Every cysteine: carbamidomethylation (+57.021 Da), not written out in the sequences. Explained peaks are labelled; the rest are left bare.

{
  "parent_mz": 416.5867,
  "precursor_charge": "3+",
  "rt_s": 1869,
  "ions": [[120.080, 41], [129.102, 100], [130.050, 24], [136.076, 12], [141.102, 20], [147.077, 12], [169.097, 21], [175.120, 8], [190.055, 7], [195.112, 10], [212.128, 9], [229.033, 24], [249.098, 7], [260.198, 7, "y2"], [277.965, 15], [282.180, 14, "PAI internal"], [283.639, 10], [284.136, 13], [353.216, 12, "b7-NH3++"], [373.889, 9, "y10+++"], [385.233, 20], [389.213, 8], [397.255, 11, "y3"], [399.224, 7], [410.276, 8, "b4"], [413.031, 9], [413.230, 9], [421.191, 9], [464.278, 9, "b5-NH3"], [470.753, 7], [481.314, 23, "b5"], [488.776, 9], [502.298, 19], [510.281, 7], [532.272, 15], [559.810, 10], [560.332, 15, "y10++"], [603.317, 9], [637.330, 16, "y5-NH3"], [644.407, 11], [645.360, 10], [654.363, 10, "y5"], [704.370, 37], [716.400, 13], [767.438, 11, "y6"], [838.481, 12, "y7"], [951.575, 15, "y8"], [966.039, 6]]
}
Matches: {"KPAIALQEHKL": "very high"}
Elemental formula: C57H98N16O15
Calculated mass: 1246.7398 Da
Mass error: -1.2 ppm
Intensity explained: 24%
Bonds covered: 7 of 10
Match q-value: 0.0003
Protein: Ankyrin-3 (ANK3, Q12955)

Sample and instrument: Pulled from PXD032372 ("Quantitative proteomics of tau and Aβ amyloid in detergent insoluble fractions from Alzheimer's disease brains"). Source species: Homo sapiens. Experimental condition: material: frontal cortex; clinical group: Alzheimer's disease. Cleavage enzyme: Lys-N. Tandem mass spectra were obtained on Orbitrap Eclipse by means of HCD fragmentation.